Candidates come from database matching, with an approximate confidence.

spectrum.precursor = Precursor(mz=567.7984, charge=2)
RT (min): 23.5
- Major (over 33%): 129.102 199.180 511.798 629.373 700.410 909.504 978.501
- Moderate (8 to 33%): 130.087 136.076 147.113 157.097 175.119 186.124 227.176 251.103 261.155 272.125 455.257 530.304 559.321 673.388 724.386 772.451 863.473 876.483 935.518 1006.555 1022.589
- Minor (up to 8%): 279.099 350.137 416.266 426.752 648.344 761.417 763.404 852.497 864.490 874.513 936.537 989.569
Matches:
1) GVDYAVNLQR (near certain)
Chemical formula: C49H79N15O16
Calculated mass: 1133.5829 Da
Error: -0.6 ppm
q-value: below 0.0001
Protein match: L-threonylcarbamoyladenylate synthase (Celly_0083, F0RFV8)
Residues: 163-172
Organism: Cellulophaga lytica
Observed mass: 1133.582 Da
Stretches of unproven order: G1-V2, L8-Q9
Identified fragments:
a2 129.102
y6 700.410
y8 978.501
y5 629.373
y4 530.304
y7 863.473
b3 272.125
b2 157.097
internal DY-28 251.103
imm Y 136.076
y1 175.119
internal DY 279.099
internal DYA 350.137
y3 416.266
Probably co-isolated: KAYVADLLNK, 2+, precursor 567.83. Ions: y1 147.113, y2 261.155, y6 673.388, b7 761.417, y7 772.451, y8 935.518, y9 1006.555

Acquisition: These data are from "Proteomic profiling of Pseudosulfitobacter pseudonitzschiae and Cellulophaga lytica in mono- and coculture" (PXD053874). Species in the dataset: Cellulophaga lytica and Pseudosulfitobacter pseudonitzschiae. Sample conditions: material: cells from agar colonies; medium: RMAR agar (1.2% agar). Proteins were proteolysed with trypsin. Run on Orbitrap Exploris 480, fragmented with HCD.